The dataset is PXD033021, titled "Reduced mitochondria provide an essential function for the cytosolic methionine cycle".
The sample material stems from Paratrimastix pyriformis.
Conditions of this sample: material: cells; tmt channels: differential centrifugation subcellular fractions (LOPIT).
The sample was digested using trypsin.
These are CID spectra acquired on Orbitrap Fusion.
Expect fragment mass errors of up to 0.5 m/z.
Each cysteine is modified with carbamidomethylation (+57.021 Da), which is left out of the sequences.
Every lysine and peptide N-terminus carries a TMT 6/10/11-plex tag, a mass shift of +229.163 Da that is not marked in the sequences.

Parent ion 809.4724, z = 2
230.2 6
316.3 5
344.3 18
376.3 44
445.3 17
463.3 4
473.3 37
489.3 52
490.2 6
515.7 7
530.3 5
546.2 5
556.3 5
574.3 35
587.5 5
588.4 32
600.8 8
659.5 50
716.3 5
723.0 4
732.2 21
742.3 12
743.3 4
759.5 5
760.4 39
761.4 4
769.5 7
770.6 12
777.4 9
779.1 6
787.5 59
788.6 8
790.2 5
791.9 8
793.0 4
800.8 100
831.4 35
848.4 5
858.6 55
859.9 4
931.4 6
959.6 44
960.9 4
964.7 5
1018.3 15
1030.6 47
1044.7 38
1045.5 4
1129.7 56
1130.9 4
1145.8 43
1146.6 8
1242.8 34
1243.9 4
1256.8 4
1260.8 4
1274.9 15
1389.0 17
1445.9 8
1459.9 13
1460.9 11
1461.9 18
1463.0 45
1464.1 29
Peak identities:
316.3	a1
344.3	b1
376.3	y1
445.3	a2
473.3	b2
489.3	y2
490.2	y2 M+1
546.2	a3
556.3	b3-H2O
574.3	b3
588.4	y3
659.5	y4
742.3	b4-H2O
760.4	b4
761.4	b4 M+1
769.5	y5-H2O
770.6	y5-NH3
787.5	y5
788.6	y5 M+1
800.8	p-H2O++
831.4	b5
858.6	y6
959.6	b6
1030.6	b7
1044.7	y7
1129.7	b8
1130.9	b8 M+1
1145.8	y8
1146.6	y8 M+1
1242.8	b9
1243.9	b9 M+1
1256.8	y9-H2O
1274.9	y9
Suggested sequence: NETWAQAVLK (confidence 99%)
PTMs: only the fixed ones
Calculated mass: 1616.9292 Da
Matched intensity: 76%
Bonds covered: 9 of 9
Protein: Xpg i-region protein (PAPYR_4929, A0ABQ8UIS4)
Location: 269-278
Organism: Paratrimastix pyriformis
Order taken from the database: none